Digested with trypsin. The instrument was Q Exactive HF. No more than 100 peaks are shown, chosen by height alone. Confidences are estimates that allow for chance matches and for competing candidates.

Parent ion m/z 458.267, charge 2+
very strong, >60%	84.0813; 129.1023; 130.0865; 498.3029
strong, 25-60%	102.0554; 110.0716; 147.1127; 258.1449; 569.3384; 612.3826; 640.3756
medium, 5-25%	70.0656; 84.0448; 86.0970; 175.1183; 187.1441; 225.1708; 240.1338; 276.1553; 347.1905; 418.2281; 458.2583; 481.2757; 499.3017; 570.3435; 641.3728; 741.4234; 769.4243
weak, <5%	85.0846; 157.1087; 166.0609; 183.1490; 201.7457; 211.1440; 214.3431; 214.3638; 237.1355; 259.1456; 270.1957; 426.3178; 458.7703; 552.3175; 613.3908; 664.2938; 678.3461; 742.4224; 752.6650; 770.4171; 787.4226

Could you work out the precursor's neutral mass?
914.519 Da [(m/z − 1.00728) × 2].

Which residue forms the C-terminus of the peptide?
Lysine (K).

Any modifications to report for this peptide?
Modifications to report: none.

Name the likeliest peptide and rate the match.
RIIDAAEK, 99%

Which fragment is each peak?
147.11 [y1]; 276.16 [y2]; 347.19 [y3]; 418.23 [y4]; 270.20 [b2]; 498.30 [b4]; 569.34 [b5]; 640.38 [b6]; 769.42 [b7]; 129.10 [y1-H2O]; 130.09 [y1-NH3]; 258.14 [y2-H2O]; 741.42 [y7-H2O]; 481.28 [b4-NH3]; 552.32 [b5-NH3]; 612.38 [a6]; 84.04 [Imm-E-H2O]; 84.08 [Imm-K-NH3]; 86.10 [Imm-L/I]; 102.06 [Imm-E]; 85.08 [Imm-K-NH3 isotope]; 259.15 [y2-H2O isotope]; 499.30 [b4 isotope]; 570.34 [b5 isotope]; 613.39 [a6 isotope]; 742.42 [y7-H2O isotope]

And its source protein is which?
Uncharacterized conserved protein GlcG, DUF336 family (SAMN04488557_3232, A0A1I7NSI8, Hyphomicrobium facile), residues 9 to 16; it is shared, with other genes numbering 1.

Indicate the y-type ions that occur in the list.
y1, y2, y3 and y4.

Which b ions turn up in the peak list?
b2, b4, b5, b6 and b7.